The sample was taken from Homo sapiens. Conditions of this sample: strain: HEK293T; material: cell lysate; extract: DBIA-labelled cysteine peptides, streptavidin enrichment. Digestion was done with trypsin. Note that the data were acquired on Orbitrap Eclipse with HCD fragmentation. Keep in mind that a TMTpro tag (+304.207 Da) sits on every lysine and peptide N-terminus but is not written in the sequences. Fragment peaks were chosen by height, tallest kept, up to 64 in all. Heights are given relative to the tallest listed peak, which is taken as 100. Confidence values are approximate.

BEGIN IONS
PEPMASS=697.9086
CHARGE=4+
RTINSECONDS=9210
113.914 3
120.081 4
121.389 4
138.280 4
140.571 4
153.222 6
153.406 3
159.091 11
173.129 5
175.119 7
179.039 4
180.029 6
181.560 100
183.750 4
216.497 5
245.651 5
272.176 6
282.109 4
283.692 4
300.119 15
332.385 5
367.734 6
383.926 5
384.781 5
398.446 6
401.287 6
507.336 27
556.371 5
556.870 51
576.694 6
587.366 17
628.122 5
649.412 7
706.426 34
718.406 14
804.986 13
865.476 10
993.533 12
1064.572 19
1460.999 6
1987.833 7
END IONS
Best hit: KYLVPSDITVAQFMWIIR (confident)
Elemental formula: C120[13C]14H212N26[15N]4O31S; Mass error: +1.7 ppm; Explained intensity: 52%; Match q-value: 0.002; Protein match: Gamma-aminobutyric acid receptor-associated protein-like 2 (GABARAPL2, P60520); Residues: 48-65; Taxon: Homo sapiens
Fragment annotation: 120.081: imm(F), 159.091: imm(W), 175.119: y1, 282.109: int. PSD-H2O, 300.119: int. PSD, 401.287: y3, 507.336: b3 2+, 556.870: b4 2+, 587.366: y4, 706.426: b7 2+, 718.406: y5, 804.986: b9-NH3 2+, 865.476: y6, 993.533: y7, 1064.572: y8